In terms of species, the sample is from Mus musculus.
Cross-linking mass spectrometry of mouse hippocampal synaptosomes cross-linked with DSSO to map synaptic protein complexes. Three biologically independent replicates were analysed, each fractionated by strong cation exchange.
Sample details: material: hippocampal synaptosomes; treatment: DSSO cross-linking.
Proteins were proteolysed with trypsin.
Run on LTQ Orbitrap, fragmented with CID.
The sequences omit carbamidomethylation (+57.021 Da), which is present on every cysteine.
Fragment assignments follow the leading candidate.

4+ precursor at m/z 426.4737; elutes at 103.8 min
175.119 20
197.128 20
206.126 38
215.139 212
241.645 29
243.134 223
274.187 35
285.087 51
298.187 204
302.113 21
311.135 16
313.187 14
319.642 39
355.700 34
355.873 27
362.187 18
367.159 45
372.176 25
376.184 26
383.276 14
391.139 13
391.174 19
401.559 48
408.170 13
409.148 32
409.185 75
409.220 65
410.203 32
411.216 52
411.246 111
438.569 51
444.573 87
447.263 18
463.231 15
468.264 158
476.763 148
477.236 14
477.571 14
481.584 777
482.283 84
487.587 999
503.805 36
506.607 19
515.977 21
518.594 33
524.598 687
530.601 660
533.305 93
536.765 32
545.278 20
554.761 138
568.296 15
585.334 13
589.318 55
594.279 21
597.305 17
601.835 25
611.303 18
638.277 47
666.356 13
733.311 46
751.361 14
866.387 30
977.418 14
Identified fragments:
| m/z | ion |
|---|---|
| 175.12 | y1 +R |
| 274.19 | y2 +V |
| 411.25 | y3 +H |
| 206.13 | y3^2+ |
| 482.28 | y4 +A |
| 241.65 | y4^2+ |
| 298.19 | y5^2+ +I |
| 355.70 | y6^2+ +D |
| 476.76 | y8^2+ +LE |
| 533.31 | y9^2+ +L |
| 355.87 | y9^3+ |
| 601.84 | y10^2+ +H |
| 401.56 | y10^3+ |
| 666.36 | y11^2+ +E |
| 444.57 | y11^3+ |
| 487.59 | y12^3+ +Q(deam) |
| 530.60 | y13^3+ +E |
| 243.13 | b2 +LE |
| 372.18 | b3 +Q(deam) |
| 638.28 | b5 +EH |
| 319.64 | b5^2+ |
| 751.36 | b6 +L |
| 376.18 | b6^2+ |
| 554.76 | b9^2+ +LED |
| 611.30 | b10^2+ +I |
| 477.24 | b12^3+ +AH |
| 411.22 | y7-18^2+ |
| 215.14 | a2 |
| 568.30 | precursor^3+ |
| 477.57 | b12^3+ isotope |
Best match: LEQ(deam)EHLLEDIAHVR
Posterior probability: 0.99
Elemental formula: C74H119N21O25; Calculated mass: 1701.8686 Da; Matched intensity: 58%; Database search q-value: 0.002; Organism: Mus musculus; Measured neutral mass: 1701.866 Da